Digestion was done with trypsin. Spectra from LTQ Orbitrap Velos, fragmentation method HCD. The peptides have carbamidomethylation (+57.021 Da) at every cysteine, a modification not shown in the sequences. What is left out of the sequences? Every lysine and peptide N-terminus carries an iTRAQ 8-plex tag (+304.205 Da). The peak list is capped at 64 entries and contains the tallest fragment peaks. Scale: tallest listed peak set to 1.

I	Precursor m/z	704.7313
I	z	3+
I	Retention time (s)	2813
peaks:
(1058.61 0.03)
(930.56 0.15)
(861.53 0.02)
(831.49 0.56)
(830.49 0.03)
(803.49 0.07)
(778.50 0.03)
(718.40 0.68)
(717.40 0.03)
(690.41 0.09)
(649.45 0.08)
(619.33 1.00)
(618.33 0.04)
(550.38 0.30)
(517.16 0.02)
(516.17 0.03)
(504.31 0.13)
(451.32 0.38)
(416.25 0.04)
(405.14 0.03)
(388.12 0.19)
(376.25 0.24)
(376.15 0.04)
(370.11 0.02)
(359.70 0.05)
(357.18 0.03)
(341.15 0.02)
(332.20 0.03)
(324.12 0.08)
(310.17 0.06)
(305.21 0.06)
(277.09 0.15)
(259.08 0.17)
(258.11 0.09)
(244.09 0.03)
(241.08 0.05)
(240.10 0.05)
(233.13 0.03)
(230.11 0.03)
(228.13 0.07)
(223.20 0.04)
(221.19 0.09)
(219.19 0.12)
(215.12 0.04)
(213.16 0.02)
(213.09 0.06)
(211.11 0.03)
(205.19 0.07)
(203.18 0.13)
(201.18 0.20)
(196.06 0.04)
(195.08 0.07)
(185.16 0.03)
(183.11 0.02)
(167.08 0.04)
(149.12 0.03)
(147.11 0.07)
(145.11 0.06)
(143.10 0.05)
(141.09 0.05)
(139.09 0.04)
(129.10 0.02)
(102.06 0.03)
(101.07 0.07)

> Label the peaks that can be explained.
101.07 -> immonium Q | 102.06 -> immonium E | 185.16 -> internal VL-CO | 213.16 -> internal VL | 228.13 -> internal VQ | 230.11 -> internal QE-CO | 240.10 -> internal QE-H2O | 244.09 -> internal QD | 258.11 -> internal QE | 259.08 -> internal EM(+15.99)-H2O | 277.09 -> internal EM(+15.99) | 305.21 -> cleaved tag | 357.18 -> internal VQE | 376.15 -> internal M(+15.99)EV | 376.25 -> b1+ | 405.14 -> internal QEM(+15.99) | 451.32 -> y1+ | 504.31 -> b2+ | 550.38 -> y2+ | 619.33 -> b3+ | 649.45 -> y3+ | 690.41 -> a4+ | 718.40 -> b4+ | 778.50 -> y4+ | 803.49 -> a5+ | 831.49 -> b5+ | 861.53 -> y5-CH4SO+ | 930.56 -> b6+ | 1058.61 -> b7+

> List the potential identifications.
{"AQDVLVQEM(+15.99)EVVK": "confident, 99%"}